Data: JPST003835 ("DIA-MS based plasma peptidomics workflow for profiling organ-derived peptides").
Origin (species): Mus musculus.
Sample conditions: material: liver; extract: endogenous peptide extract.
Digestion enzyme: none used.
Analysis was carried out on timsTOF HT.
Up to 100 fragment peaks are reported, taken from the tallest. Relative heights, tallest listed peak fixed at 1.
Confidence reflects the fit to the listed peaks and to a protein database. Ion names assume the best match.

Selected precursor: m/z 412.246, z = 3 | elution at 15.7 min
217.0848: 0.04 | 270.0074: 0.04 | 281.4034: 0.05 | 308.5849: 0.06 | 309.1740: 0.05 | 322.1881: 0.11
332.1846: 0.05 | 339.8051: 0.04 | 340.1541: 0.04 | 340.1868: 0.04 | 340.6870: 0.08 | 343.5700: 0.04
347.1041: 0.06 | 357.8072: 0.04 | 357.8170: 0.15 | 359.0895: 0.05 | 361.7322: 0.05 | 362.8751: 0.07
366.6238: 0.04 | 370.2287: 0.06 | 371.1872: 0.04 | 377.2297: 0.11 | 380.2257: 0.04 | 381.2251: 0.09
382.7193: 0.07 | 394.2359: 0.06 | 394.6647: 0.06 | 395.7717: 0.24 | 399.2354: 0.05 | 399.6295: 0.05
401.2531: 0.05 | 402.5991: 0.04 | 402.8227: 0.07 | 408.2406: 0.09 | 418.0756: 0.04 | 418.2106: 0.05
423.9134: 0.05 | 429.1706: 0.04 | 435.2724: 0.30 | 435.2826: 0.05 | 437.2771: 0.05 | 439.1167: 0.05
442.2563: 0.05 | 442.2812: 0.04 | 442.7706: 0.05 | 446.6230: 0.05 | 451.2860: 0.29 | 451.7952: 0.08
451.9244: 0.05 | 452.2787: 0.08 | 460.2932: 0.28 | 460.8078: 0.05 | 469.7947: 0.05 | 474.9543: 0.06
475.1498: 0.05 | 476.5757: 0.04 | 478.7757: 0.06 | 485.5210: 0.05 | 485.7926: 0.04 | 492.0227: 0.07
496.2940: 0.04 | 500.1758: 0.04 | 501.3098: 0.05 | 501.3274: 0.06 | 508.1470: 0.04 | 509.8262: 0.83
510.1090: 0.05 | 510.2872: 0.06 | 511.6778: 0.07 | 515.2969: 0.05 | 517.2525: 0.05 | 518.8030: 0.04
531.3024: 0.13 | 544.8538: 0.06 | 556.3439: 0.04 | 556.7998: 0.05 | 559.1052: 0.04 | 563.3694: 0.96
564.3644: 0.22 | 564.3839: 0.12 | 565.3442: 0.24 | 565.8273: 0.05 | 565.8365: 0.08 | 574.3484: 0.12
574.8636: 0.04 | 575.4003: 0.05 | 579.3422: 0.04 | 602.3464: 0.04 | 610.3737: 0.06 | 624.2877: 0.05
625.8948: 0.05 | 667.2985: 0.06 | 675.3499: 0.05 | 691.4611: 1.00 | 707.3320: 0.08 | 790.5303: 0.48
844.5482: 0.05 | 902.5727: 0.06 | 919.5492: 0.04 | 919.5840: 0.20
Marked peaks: b(2) = 217.0848; y(2) = 322.1881; y(6)++ = 395.7717; y(3) = 435.2724; y(7)-H2O++ = 451.2860; y(7)++ = 460.2932; y(8)-NH3++ = 501.3098; y(8)++ = 509.8262; y(4) = 563.3694; y(9)-H2O++ = 565.3442; y(9)-NH3++ = 565.8365; y(9)++ = 574.3484; y(5) = 691.4611; y(6) = 790.5303; y(7) = 919.5840
Proposed peptide: SEVEVKKIFR (very strong)
Modifications: none
Elemental formula: C56H95N15O16
Monoisotopic mass: 1233.7081 Da
Matched intensity: 51%
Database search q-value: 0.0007
Order taken from the database: F9-R10